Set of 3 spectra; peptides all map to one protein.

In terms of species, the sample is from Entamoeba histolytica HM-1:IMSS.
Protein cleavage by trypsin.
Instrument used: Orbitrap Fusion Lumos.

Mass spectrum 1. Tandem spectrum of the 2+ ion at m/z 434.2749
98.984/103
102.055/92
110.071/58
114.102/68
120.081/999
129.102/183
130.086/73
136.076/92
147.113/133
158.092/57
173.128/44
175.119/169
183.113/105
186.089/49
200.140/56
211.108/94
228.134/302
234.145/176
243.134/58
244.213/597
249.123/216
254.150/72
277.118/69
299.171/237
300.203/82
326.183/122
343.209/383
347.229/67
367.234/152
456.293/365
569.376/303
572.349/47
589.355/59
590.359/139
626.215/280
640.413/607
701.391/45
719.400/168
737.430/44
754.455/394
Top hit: INALIPAR (0.99)
Labelled peaks: y1-NH3 = 158.092 | y1 = 175.119 | int NA = 186.089 | a2 = 200.140 | b2-NH3 = 211.108 | b2 = 228.134 | b3 = 299.171 | y3-NH3 = 326.183 | y3 = 343.209 | y4 = 456.293 | y5 = 569.376 | y6 = 640.413 | y7-NH3 = 737.430 | y7 = 754.455

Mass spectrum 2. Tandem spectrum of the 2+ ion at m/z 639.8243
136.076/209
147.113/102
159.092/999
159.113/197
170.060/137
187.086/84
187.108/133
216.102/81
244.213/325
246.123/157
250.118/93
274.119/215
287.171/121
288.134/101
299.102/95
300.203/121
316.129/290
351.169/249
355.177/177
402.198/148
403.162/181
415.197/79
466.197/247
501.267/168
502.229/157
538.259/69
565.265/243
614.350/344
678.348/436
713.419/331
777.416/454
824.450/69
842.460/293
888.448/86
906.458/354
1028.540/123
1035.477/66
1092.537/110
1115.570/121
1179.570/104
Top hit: VSWEVLVDGM[+15.9949]K (0.99)
Labelled peaks: y1 = 147.113 | immonium W = 159.092 | a2 = 159.113 | b2 = 187.108 | int SW-CO = 246.123 | int SW = 274.119 | y3-CH4SO = 287.171 | int WE-CO = 288.134 | int WE = 316.129 | y3 = 351.169 | b3-H2O = 355.177 | y4-CH4SO = 402.198 | int SWE = 403.162 | int WEV = 415.197 | y4 = 466.197 | y5-CH4SO = 501.267 | b4 = 502.229 | y9-NH3²⁺ = 538.259 | y5 = 565.265 | y6-CH4SO = 614.350 | y6 = 678.348 | y7-CH4SO = 713.419 | y7 = 777.416 | y8-CH4SO = 842.460 | y8-H2O = 888.448 | y8 = 906.458 | y9-CH4SO = 1028.540 | y9 = 1092.537 | y10-CH4SO = 1115.570 | y10 = 1179.570

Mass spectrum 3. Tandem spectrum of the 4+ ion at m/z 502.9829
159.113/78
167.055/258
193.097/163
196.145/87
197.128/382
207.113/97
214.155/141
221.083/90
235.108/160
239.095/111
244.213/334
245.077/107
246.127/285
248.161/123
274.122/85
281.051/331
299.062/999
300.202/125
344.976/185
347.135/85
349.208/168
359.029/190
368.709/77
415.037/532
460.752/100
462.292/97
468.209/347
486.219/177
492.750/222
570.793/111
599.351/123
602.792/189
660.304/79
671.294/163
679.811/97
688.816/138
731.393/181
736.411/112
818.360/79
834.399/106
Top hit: QIEDFGDGYTM[+15.9949]HHITTK (0.99)
Labelled peaks: a2 = 214.155 | y2 = 248.161 | y3 = 349.208 | y6²⁺ = 368.709 | y8-CH4SO²⁺ = 460.752 | y4 = 462.292 | b4-H2O = 468.209 | b4 = 486.219 | y8²⁺ = 492.750 | y10-CH4SO²⁺ = 570.793 | y5 = 599.351 | y10²⁺ = 602.792 | y11²⁺ = 660.304 | y12-H2O²⁺ = 679.811 | y12²⁺ = 688.816 | y6 = 736.411

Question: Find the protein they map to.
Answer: Uncharacterized protein (EHI_173480, C4M6I7).

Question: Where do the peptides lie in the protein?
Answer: INALIPAR (61-68), VSWEVLVDGMK (83-93), QIEDFGDGYTMHHITTK (94-110).

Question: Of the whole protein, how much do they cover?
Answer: The protein has 240 residues and they cover 36 of them (15%).